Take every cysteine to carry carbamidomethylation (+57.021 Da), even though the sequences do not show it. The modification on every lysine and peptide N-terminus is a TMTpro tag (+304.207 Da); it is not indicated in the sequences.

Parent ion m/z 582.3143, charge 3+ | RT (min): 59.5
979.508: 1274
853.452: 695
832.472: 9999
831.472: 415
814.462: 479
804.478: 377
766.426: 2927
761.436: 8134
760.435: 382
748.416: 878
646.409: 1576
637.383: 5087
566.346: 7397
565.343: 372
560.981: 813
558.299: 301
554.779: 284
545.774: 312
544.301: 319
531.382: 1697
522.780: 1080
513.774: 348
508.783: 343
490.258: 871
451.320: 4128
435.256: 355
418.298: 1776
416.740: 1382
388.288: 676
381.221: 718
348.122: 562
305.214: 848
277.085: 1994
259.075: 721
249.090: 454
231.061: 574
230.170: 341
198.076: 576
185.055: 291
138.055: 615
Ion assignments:
| m/z | ion |
|---|---|
| 231.061 | internal DD |
| 249.090 | internal M(+15.99)E-CO |
| 259.075 | internal M(+15.99)E-H2O |
| 277.085 | internal M(+15.99)E |
| 305.214 | cleaved tag |
| 348.122 | internal AM(+15.99)E |
| 418.298 | b1 |
| 451.320 | y1 |
| 531.382 | b2 |
| 560.981 | parent-CH4SO^3 |
| 566.346 | y2 |
| 637.383 | y3 |
| 646.409 | b3 |
| 748.416 | y4-H2O |
| 761.436 | b4 |
| 766.426 | y4 |
| 804.478 | a5 |
| 814.462 | b5-H2O |
| 832.472 | b5 |
| 979.508 | b6 |
Rank 1: LLDDAM(+15.99)EADK
Reliability: high
Calculated monoisotopic mass: 1743.9210 Da
Precursor neutral mass: 1743.921 Da
Stretches of unproven order: none

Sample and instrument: Sample: Mus musculus. Sample conditions: extract: streptavidin-enriched biotinylated proteins; fraction: fraction 1. The proteins had been digested by trypsin. Fragmentation technique: HCD.